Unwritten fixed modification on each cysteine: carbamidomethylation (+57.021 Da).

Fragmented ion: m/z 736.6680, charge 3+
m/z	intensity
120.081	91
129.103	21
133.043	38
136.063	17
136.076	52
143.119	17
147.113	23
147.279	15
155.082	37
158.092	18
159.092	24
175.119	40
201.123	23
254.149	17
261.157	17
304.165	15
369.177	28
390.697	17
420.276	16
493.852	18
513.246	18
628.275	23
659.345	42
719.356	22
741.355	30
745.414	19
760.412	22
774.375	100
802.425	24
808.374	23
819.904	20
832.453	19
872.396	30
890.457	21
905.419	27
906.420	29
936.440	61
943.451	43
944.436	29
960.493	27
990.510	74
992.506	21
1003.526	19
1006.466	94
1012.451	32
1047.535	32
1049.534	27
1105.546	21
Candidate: DIFHDLMACVTMDNLQER - very high
PTMs: only the fixed ones; Elemental formula: C92H146N26O31S3; Calculated mass: 2206.9809 Da; Error: +0.6 ppm; Explained intensity: 46%; Bonds covered: 12 of 17; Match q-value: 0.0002; Protein match: SLIT-ROBO Rho GTPase-activating protein 2 (SRGAP2, O75044); Residues: 580-597; Organism: Homo sapiens; Precursor neutral mass: 2206.982 Da; Order not fixed by the main ion series: D1-H4, N14-Q16
Marked peaks:
120.081	91	immonium F
129.103	21	unknown
133.043	38	immonium C(cam)
136.063	17	unknown
136.076	52	unknown
143.119	17	unknown
147.113	23	unknown
147.279	15	unknown
155.082	37	unknown
158.092	18	y1-NH3
159.092	24	unknown
175.119	40	y1
201.123	23	a2
254.149	17	unknown
261.157	17	unknown
304.165	15	y2
369.177	28	unknown
390.697	17	unknown
420.276	16	unknown
493.852	18	unknown
513.246	18	b4
628.275	23	b5
659.345	42	y5
719.356	22	unknown
741.355	30	b6
745.414	19	unknown
760.412	22	unknown
774.375	100	y6
802.425	24	unknown
808.374	23	unknown
819.904	20	unknown
832.453	19	unknown
872.396	30	b7
890.457	21	unknown
905.419	27	y7
906.420	29	y7+i
936.440	61	unknown
943.451	43	b8
944.436	29	unknown
960.493	27	unknown
990.510	74	unknown
992.506	21	unknown
1003.526	19	unknown
1006.466	94	y8
1012.451	32	unknown
1047.535	32	unknown
1049.534	27	unknown
1105.546	21	y9
Likely co-fragmented peptide: NFHVFYQLLSGASEELLNK, charge 3, m/z 737.05; its peaks: y1 147.113; y2 261.157; y6 745.414; b6 808.374; b7 936.440; y10 1047.535

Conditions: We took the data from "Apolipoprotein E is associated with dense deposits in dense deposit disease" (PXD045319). Derived from Homo sapiens. The proteins were cleaved with trypsin.